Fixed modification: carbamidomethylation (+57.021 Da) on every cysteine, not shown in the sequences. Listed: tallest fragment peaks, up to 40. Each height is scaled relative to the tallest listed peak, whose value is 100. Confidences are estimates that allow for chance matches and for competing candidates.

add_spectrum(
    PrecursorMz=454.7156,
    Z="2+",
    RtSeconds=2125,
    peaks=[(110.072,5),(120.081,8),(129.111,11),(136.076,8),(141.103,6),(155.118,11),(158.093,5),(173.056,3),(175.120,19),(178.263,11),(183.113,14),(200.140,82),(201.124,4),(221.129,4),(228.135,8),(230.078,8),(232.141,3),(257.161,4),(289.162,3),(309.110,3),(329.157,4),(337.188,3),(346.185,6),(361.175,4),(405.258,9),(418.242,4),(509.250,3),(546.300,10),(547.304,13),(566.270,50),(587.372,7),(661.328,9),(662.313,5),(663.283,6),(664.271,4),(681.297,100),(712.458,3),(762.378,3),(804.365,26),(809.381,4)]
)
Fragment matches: 136.076 immonium Y | 158.093 y1-NH3+ | 173.056 internal-DG | 175.120 y1+ | 200.140 a2+ | 228.135 b2+ | 232.141 y2+ | 329.157 y3-NH3+ | 346.185 y3+ | 509.250 y4+ | 566.270 y5+ | 663.283 y6-H2O+ | 664.271 y6-NH3+ | 681.297 y6+
Rank 1: NIDGYNGR, 99%
Precursor error: +2.0 ppm
Intensity explained: 61%
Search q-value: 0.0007
Protein: Cell division protein (ftsK1, Q2KDV9)
Organism: Rhizobium etli
Order not shown by the fragments: N1-I2

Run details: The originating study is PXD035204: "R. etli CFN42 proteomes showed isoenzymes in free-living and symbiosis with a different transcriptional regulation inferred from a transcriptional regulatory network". organism=Rhizobium etli CFN 42. Sample conditions: strain: CFN42; material: free-living cells; setting: free-living culture; time: 6 h growth; medium: minimal medium with ammonium chloride and succinate. Digestion protease: trypsin. The peptide ions were fragmented by HCD; the mass spectrometer was LTQ.